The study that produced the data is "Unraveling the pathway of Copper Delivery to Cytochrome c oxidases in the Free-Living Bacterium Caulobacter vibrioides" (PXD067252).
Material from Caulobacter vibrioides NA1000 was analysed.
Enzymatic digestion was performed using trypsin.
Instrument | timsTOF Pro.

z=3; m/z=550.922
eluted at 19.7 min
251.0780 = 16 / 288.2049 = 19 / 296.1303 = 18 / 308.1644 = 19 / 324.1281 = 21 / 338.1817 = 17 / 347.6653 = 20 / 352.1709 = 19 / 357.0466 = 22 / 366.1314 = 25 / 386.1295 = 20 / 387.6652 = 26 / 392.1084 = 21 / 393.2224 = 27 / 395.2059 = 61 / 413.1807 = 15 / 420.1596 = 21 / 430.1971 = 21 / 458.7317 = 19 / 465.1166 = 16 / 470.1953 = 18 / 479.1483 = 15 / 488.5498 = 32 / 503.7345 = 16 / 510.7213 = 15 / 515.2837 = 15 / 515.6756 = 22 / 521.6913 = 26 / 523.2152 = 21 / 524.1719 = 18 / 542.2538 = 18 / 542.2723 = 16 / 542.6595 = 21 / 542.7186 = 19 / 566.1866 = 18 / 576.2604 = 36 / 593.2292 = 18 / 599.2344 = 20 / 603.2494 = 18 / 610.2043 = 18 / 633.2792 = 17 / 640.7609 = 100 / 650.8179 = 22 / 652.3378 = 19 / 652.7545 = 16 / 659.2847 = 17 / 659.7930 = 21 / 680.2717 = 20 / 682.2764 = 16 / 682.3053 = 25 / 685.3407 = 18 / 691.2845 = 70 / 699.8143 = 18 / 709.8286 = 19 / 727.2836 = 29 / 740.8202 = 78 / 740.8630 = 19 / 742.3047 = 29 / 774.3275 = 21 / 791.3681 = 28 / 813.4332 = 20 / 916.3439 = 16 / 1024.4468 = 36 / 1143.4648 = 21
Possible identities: {"AVVTHGFTM(ox)DENGEK": "high"}
Modifications: oxidation on M9
Molecular formula: C69H107N19O26S
Calculated monoisotopic mass: 1649.7355 Da
Intensity explained: 33%
Cleavages seen: 8 of 14
Protein match: Isoleucine--tRNA ligase (ileS, Q9AAA5)
Location: 628-642
Species: Caulobacter vibrioides
Observed mass: 1649.744 Da
Stretches of unproven order: A1-V2, V3-T4, G6-F7, E11-N12, G13-K15
Explained peaks:
y11(2+): 640.7609
y13(2+): 740.8202
y6: 691.2845
internal VTHG: 395.2059
y5: 576.2604
y4-NH3: 430.1971
b12(2+): 659.7930
y7-CH4SO: 774.3275
y10: 1143.4648
b8: 813.4332
y8(2+): 470.1953
internal VTH: 338.1817
y12-H2O(2+): 682.2764